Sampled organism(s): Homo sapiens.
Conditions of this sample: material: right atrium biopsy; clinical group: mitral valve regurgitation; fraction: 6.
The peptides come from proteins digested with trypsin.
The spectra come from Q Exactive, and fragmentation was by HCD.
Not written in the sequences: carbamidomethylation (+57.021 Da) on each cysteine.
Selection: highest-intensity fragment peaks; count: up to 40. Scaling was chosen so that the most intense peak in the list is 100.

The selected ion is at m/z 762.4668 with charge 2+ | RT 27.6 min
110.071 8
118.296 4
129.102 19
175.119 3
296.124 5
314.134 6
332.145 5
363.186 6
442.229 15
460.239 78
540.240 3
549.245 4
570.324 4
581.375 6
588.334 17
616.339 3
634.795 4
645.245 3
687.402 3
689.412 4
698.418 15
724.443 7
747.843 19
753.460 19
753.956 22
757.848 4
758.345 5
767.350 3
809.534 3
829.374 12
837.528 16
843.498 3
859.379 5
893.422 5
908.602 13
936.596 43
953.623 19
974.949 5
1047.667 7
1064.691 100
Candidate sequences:
1) RLQVNLLVKPSEK 99%
Mods: none; Chemical formula: C68H122N20O19; Precursor mass error: -0.3 ppm; Explained intensity: 75%; Bond coverage: 6 of 12; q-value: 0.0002; Source protein: Platelet glycoprotein 4 (CD36, P16671); Protein positions: 386-398; Taxon: Homo sapiens; Order not fixed by the main ion series: R1-L6, S11-E12
Matched peaks: 363.186 = y3, 460.239 = y4, 588.334 = y5, 687.402 = y6, 724.443 = b6, 837.528 = b7, 936.596 = b8, 1064.691 = b9, 581.375 = b10 2+, 689.412 = b12 2+, 129.102 = y1-H2O, 442.229 = y4-H2O, 570.324 = y5-H2O, 1047.667 = b9-NH3, 809.534 = a7, 908.602 = a8, 753.460 = precursor-H2O 2+, 753.956 = precursor-NH3 2+, 296.124 = internal-PSE-H2O, 314.134 = internal-PSE